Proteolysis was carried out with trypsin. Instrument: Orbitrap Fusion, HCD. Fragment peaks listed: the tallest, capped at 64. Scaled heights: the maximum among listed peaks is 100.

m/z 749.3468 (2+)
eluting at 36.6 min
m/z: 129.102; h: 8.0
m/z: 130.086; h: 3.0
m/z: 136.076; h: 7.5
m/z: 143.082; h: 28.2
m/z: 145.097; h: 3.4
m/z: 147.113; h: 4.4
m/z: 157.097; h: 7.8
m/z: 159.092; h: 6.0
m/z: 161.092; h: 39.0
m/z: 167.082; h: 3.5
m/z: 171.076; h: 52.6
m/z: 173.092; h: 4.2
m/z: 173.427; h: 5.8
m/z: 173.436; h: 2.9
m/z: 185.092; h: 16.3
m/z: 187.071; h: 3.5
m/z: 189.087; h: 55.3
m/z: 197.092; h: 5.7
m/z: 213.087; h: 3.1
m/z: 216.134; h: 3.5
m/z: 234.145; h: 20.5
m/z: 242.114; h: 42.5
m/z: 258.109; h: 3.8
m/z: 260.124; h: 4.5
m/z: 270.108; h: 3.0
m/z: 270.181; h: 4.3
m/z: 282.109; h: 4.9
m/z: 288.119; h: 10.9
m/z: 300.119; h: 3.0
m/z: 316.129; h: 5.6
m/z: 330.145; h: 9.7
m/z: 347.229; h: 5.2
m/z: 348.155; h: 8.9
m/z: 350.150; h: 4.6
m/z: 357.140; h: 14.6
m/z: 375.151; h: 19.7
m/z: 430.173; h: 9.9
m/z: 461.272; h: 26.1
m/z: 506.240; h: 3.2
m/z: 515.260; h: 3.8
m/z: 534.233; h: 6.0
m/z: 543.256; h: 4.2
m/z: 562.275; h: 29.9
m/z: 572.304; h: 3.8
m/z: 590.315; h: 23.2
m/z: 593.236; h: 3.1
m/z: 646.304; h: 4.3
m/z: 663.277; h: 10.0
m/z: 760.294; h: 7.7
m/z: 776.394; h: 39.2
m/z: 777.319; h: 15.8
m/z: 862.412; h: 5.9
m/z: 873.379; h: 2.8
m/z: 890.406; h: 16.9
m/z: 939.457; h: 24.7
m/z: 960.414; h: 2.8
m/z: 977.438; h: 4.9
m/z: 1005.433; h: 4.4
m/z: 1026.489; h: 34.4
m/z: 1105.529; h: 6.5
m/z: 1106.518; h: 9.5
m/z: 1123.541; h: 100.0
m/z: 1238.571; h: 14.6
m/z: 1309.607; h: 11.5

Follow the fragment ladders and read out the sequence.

In neutral form, the 2+ precursor at m/z 749.3468 has a mass of 1496.679 Da.

In the y series, reading runs from the C-terminus and begins at water plus a proton (19.018):
y1 147.113: +128.095 = K
y2 234.145: +87.032 = S
y3 347.229: +113.084 = L/I
y4 461.272: +114.043 = N
y5 590.315: +129.043 = E
y6 776.394: +186.079 = W
y7 939.457: +163.063 = Y
y8 1026.489: +87.032 = S
y9 1123.541: +97.052 = P
y10 1238.571: +115.030 = D
y11 1309.607: +71.036 = A
Between the last y ion and the whole peptide (MH+): 188.08 = possibly G + M, or S + T

b series, reading in from the N-terminus, initial value a proton (1.007):
b2 189.087: +188.080 = possibly G + M, or S + T
b3 260.124: +71.037 = A
b4 375.151: +115.027 = D

Sequence with mass gaps: {188.080}ADPSYWENLSK. I and L are not distinguished.

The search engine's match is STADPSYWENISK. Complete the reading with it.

188.080 = ST (calculated 188.080)
Its calculated mass is 1496.678 Da, and the precursor gives 1496.679.

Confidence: 0.99
Interpreted peaks:
1123.541	y9
189.087	b2
171.076	b2-H2O
242.114	b3-H2O
776.394	y6
161.092	a2
1026.489	y8
562.275	y9 2+
461.272	y4
939.457	y7
590.315	y5
234.145	y2
375.151	b4
185.092	internal PS
777.319	internal PSYWEN
357.140	b4-H2O
1238.571	y10
1309.607	y11
288.119	internal TAD
663.277	internal PSYWE
430.173	internal WEN
330.145	internal PSY-H2O
1106.518	y9-NH3
348.155	internal PSY
129.102	y1-H2O
157.097	internal PS-CO
136.076	imm(Y)
1105.529	y9-H2O
534.233	internal PSYW
159.092	imm(W)
316.129	internal WE
347.229	y3
282.109	internal DPS-H2O
350.150	internal YW
260.124	b3
147.113	y1
646.304	y11-H2O 2+
173.092	internal TA
543.256	internal WENI
572.304	y5-H2O
216.134	y2-H2O
167.082	internal PS-H2O
187.071	internal AD
145.097	internal TA-CO
213.087	internal DP
593.236	internal YWEN
270.108	internal TAD-H2O
300.119	internal DPS
130.086	y1-NH3